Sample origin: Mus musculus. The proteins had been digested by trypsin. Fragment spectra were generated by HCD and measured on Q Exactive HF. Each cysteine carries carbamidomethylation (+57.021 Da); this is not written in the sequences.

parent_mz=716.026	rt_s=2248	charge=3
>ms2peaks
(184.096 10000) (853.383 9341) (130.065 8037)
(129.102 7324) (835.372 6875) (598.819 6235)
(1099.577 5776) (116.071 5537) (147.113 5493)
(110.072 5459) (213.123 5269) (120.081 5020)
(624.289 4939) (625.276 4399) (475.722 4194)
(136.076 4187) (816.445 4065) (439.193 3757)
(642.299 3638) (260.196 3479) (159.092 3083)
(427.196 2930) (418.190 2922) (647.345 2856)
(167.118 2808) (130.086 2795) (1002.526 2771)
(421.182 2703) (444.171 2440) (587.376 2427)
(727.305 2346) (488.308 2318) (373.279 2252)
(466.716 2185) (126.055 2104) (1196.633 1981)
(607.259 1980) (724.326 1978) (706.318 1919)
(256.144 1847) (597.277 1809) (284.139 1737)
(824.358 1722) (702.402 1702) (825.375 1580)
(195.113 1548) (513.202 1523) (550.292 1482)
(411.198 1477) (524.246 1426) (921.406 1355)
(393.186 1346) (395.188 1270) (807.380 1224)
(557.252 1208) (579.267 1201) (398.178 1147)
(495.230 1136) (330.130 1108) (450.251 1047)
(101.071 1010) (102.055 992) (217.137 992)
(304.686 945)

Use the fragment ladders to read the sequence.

The precursor ion (m/z 716.026, charge 3+) has a neutral mass of 2145.056 Da.

y series, C-terminal end first, starting from the mass of water plus a proton (19.018):
y1 147.113: +128.095 = K
y2 260.196: +113.083 = L/I
y3 373.279: +113.083 = L/I
y4 488.308: +115.029 = D
y5 587.376: +99.068 = V
y6 702.402: +115.026 = D
y7 816.445: +114.043 = N
y8 1002.526: +186.081 = W
y9 1099.577: +97.051 = P
y10 1196.633: +97.056 = P
From the end of the y ladder to the whole peptide (MH+): 949.43 = an unresolved gap

The b ladder begins at 1.007 (a proton) and is read from the N-terminus:
b ion 439.193: +438.186 = an unresolved gap
b ion 625.276: +186.083 = W
b ion 853.383: +228.107 = a gap, perhaps D + L/I, or E + V, or M + P

Between the cleavages of b 853.383 and y 1196.633, by the precursor mass: 97.05 = P

These singly charged ions give only part of the sequence: [438.186]W[228.107]PPPWNDVDLLK. Mass does not tell L from I, so L stands for either.

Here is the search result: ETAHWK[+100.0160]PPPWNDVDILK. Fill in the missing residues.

ETAH weighs 438.186, for the gap of 438.186.
K[+100.0160] weighs 228.111, for the gap of 228.107.
Its calculated mass is 2145.053 Da, and the precursor gives 2145.056.

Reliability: 0.99
Annotation:
a1	102.055
imm(H)	110.072
y1-H2O	129.102
y1-NH3	130.086
y1	147.113
imm(W)	159.092
internal PP-CO	167.118
internal PP	195.113
internal PW-CO	256.144
y2	260.196
internal PW	284.139
internal DVD	330.130
y3	373.279
a4	411.198
b6-H2O 2+	418.190
b4-H2O	421.182
b6 2+	427.196
b4	439.193
internal NDVD	444.171
b7-H2O 2+	466.716
b7 2+	475.722
y4	488.308
b8 2+	524.246
y9 2+	550.292
y5	587.376
a5	597.277
y10 2+	598.819
b5-H2O	607.259
b5	625.276
y11 2+	647.345
y6	702.402
internal PWNDVD	727.305
y7	816.445
b6-H2O	835.372
b6	853.383
y8	1002.526
y9	1099.577
y10	1196.633